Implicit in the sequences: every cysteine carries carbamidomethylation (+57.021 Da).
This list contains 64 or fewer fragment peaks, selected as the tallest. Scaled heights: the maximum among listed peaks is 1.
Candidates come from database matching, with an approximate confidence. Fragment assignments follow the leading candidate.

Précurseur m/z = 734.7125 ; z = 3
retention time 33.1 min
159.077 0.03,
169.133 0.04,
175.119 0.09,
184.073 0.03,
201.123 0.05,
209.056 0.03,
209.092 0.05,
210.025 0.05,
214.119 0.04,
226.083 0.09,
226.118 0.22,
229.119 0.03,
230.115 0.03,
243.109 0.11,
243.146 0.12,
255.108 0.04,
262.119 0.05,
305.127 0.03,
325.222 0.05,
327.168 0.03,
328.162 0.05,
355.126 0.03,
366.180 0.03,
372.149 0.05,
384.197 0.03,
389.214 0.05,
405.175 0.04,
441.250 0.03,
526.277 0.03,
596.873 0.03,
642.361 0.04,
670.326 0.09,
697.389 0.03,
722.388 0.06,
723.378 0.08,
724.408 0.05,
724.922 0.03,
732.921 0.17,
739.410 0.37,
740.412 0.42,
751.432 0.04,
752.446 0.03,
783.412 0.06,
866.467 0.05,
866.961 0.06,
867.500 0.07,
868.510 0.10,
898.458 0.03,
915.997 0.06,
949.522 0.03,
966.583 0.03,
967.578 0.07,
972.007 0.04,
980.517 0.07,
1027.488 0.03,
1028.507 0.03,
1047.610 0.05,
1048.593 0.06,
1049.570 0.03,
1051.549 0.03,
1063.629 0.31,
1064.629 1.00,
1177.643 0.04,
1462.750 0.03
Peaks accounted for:
y3 +NQK: 389.214
y4 +H: 526.277
y6 +GS: 670.326
y7 +I: 783.412
y9 +ED: 1027.488
y13: 1462.750
y15(2+) +LR: 866.467
y16(2+) +V: 915.997
y17(2+) +E: 980.517
b2 +NQ: 243.109
b3 +E: 372.149
b6 +VLR: 740.412
b9 +PPL: 1047.610
b18(2+): 1028.507
y17-17(2+): 972.007
b2-17: 226.083
b3-17: 355.126
b6-18: 722.388
b6-17: 723.378
b16-18(2+): 898.458
Best hit: NQEVLRPPLQEDIGSHNQK (confidence 0.99)
Explained intensity: 28%; Backbone bonds with an ion: 11 of 18; Neutral mass: 2201.116 Da

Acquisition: Sample: Ovis aries. Sample details: strain: hair sheep. Peptides were produced with trypsin as the protease. Instrument of acquisition: Q Exactive Plus.